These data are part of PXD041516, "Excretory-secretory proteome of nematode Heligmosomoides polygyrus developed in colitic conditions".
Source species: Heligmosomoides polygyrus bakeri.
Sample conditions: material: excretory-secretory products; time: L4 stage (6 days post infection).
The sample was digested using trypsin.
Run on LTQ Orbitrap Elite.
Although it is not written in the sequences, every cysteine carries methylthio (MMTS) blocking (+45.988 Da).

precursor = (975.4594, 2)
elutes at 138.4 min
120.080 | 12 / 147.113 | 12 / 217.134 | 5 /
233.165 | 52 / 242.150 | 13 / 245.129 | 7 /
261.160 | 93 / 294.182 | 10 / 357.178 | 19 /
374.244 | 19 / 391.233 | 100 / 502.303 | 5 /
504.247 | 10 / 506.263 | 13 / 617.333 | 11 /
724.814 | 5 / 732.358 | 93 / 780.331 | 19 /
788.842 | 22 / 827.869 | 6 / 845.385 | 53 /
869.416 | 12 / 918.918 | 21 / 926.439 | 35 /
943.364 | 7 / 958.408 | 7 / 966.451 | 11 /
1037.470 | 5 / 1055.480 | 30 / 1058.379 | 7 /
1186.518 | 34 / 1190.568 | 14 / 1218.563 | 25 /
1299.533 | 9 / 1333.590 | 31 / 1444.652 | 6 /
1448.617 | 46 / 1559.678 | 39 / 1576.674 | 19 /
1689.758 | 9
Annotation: 147.113 = y_1; 294.182 = y_2; 391.233 = y_3; 506.263 = y_4; 732.358 = y_6; 869.416 = y_7; 926.439 = y_8; 1055.480 = y_9; 1186.518 = y_10; 1333.590 = y_11; 1448.617 = y_12; 724.814 = y_12^2; 1576.674 = y_13; 788.842 = y_13^2; 1689.758 = y_14; 845.385 = y_14^2; 918.918 = y_15^2; 261.160 = b_2; 374.244 = b_3; 502.303 = b_4; 617.333 = b_5; 1218.563 = b_10; 1444.652 = b_12; 1559.678 = b_13; 1037.470 = y_9-H2O; 233.165 = a_2; 1190.568 = a_10; 966.451 = parent-H2O^2; 217.134 = internal-PF-CO; 242.150 = internal-LQ; 245.129 = internal-PF; 357.178 = internal-LQD; 504.247 = internal-FLQD; 120.080 = imm(F)
First choice: LFLQDFMEGHPEDPFK
How sure: 99%
Modified residues: none
Theoretical neutral mass: 1948.9029 Da
Backbone bonds with an ion: 14 of 15
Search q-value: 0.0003
Stretches of unproven order: P11-E12